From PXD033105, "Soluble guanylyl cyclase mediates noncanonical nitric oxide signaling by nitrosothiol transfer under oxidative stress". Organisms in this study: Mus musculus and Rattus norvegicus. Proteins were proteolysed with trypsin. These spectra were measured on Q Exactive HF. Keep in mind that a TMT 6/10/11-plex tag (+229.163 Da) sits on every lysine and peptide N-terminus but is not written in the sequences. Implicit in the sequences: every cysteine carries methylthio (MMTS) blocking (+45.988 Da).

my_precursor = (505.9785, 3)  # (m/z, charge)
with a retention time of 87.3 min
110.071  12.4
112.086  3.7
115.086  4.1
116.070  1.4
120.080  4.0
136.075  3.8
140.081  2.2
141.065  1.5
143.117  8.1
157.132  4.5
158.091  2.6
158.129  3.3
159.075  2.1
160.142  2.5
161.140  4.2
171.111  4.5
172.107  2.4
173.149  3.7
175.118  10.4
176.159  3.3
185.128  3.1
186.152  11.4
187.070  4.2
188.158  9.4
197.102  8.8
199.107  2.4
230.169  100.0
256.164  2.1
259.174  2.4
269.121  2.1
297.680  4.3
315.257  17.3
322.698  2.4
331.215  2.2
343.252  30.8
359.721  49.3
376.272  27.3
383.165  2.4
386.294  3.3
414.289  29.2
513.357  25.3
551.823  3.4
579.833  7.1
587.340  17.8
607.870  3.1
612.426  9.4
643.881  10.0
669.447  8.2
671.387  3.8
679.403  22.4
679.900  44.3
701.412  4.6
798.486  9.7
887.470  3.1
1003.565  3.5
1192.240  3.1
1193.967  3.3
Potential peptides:
1. IAVVGEGREK, 0.99
Mods: only the fixed ones; Formula: C61[13C]8H120N16[15N]2O19; Theoretical neutral mass: 1514.9186 Da; Intensity explained: 64%
Identified fragments: 112.086 = Imm-R-NH3; 143.117 = int(AV-CO); 159.075 = int(GE-CO); 171.111 = int(AV); 187.070 = int(GE); 230.169 = intact tag; 256.164 = int(VVG); 315.257 = a1; 322.698 = y3-NH3++; 331.215 = y3++; 343.252 = b1; 359.721 = y4++; 376.272 = y1; 386.294 = a2; 414.289 = b2; 513.357 = b3; 551.823 = y8++; 587.340 = y9++; 612.426 = b4; 669.447 = b5; 701.412 = y4-NH3; 798.486 = b6; 887.470 = y6-NH3; 1003.565 = y7